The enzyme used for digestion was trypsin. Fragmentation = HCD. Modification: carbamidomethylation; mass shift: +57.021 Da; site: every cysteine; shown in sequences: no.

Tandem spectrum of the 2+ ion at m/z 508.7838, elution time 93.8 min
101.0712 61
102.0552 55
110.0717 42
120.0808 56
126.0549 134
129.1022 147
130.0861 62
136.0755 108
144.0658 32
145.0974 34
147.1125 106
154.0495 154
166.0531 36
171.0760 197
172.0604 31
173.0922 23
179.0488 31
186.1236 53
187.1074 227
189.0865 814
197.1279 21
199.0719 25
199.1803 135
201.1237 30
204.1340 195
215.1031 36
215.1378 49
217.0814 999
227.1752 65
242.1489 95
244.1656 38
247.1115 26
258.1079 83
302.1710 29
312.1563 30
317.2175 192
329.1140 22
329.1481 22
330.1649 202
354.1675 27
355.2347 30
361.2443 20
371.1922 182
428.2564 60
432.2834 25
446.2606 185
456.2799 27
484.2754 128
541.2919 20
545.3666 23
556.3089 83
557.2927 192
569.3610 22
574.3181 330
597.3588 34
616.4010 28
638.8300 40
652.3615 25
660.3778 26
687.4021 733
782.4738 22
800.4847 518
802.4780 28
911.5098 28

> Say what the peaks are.
y1 = 147.1125; y2 = 204.1340; y3 = 317.2175; y4 = 446.2606; y5 = 574.3181; y6 = 687.4021; y7 = 800.4847; b2 = 217.0814; b3 = 330.1649; y1-18 = 129.1022; y1-17 = 130.0861; y2-18 = 186.1236; y2-17 = 187.1074; y5-18 = 556.3089; y5-17 = 557.2927; y7-18 = 782.4738; y8-18 = 911.5098; b2-18 = 199.0719; b3-18 = 312.1563; a2 = 189.0865; a3 = 302.1710; internal IL-28 = 199.1803; internal IL = 227.1752; internal LQ = 242.1489; internal QE = 258.1079; internal ILQ = 355.2347; internal LQE = 371.1922; internal EILQ = 484.2754; Imm-Q = 101.0712; Imm-E = 102.0552

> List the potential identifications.
* SEILQELGK: 99%

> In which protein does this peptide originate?
Glutaminase kidney isoform, mitochondrial (GLS, O94925), residues 77 to 85.

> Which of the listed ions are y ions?
y1, y2, y3, y4, y5, y6 and y7.

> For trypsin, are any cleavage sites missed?
No, none.

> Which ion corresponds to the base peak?
m/z 217.0814 is labelled b2, which refers to the first 2 residues (SE), charge 1+.